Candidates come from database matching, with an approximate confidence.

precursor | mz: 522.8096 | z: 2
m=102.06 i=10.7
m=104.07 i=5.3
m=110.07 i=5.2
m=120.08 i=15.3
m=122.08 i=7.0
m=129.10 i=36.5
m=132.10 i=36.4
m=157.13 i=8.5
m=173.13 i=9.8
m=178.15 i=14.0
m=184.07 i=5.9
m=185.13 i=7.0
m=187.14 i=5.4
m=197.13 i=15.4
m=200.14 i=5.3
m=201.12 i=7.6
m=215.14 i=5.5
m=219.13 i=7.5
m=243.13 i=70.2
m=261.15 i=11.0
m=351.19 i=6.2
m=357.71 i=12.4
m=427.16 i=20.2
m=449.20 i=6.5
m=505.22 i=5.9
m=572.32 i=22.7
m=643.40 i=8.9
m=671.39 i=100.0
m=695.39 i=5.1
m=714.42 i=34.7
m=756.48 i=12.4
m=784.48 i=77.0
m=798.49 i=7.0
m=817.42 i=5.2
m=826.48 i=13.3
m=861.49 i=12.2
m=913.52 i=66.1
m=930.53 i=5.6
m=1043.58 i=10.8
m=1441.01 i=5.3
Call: KLQAMVIEI
Posterior probability: 99%
Other possibilities: n/a
Calculated mass: 1043.6049 Da
Precursor mass error: -0.2 ppm
Intensity explained: 57%
Cleavages seen: 4 of 8
Protein: Cyclic AMP-responsive element-binding protein 3 (CREB3, O43889)
Position in protein: 212-220
Observed mass: 1043.605 Da
Identified fragments:
102.06 → immonium E
132.10 → y1
243.13 → y2-H2O
261.15 → y2
572.32 → b5
643.40 → a6
671.39 → b6
756.48 → a7
784.48 → b7
913.52 → b8

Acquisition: The sample material stems from Homo sapiens. Conditions of this sample: strain: HCT116; material: colon cancer cells. Data were acquired on peptides that had not been treated with a protease. Instrument | Orbitrap Fusion Lumos.